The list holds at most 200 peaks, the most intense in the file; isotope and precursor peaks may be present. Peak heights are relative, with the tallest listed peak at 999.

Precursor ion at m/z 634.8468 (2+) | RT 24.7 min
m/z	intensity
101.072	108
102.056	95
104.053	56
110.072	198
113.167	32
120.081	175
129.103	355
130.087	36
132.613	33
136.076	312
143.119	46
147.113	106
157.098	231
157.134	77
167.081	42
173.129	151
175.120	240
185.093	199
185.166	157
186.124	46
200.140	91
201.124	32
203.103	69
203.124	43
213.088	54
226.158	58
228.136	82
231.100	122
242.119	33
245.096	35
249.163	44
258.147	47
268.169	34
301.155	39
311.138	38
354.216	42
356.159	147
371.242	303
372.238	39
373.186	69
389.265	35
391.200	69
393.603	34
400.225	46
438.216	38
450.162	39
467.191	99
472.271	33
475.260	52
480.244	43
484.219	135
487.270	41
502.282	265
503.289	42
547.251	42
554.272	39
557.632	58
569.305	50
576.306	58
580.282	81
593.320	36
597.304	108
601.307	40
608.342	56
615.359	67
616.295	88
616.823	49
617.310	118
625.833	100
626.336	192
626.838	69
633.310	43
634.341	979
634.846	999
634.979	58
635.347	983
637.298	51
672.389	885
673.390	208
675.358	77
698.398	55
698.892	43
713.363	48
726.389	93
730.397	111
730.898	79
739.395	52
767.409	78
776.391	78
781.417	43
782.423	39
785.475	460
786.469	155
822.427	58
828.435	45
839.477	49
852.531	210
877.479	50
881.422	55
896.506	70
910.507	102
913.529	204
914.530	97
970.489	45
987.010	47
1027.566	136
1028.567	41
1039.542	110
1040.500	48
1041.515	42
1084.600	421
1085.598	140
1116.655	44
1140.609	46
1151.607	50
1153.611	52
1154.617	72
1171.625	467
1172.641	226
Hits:
1. PSGNQLGIMPVR (0.99)
Modified residues: none; Error: +6.6 ppm; Share of listed intensity explained: 54%; Cleavages seen: 10 of 11; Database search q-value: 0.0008; Order not fixed by the main ion series: P10-V11
Annotation:
ion	m/z
imm Q	101.072
imm M	104.053
a2+	157.098
b2-H2O+	167.081
y1+	175.120
b2+	185.093
b3+	242.119
y3-NH3+	354.216
b4+	356.159
y3+	371.242
b5-NH3+	467.191
b5+	484.219
y4+	502.282
y4+ M+1	503.289
a6+	569.305
b6-NH3+	580.282
b6+	597.304
y5+	615.359
p-H2O++	625.833
p-NH3++	626.336
p-NH3++ M+1	626.838
p++	634.846
p++ M+1	635.347
b7-NH3+	637.298
y6+	672.389
y6+ M+1	673.390
b8+	767.409
y7+	785.475
b9-NH3+	881.422
y8-NH3+	896.506
y8+	913.529
y8+ M+1	914.530
y9+	1027.566
y9+ M+1	1028.567
y10+	1084.600
y10+ M+1	1085.598
y11-H2O+	1153.611
y11-NH3+	1154.617
y11+	1171.625

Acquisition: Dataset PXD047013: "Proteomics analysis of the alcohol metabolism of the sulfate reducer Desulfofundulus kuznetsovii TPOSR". Organism(s): Desulfofundulus sp. TPOSR. Recorded for this sample: strain: TPOSR (DSM 110707); genome: GCF_011393055.1; material: cells; treatment: lactate (20 mM) as electron donor; time: mid-exponential phase. Digestion of the proteins employed trypsin. Data were collected with HCD fragmentation on Orbitrap Exploris 480.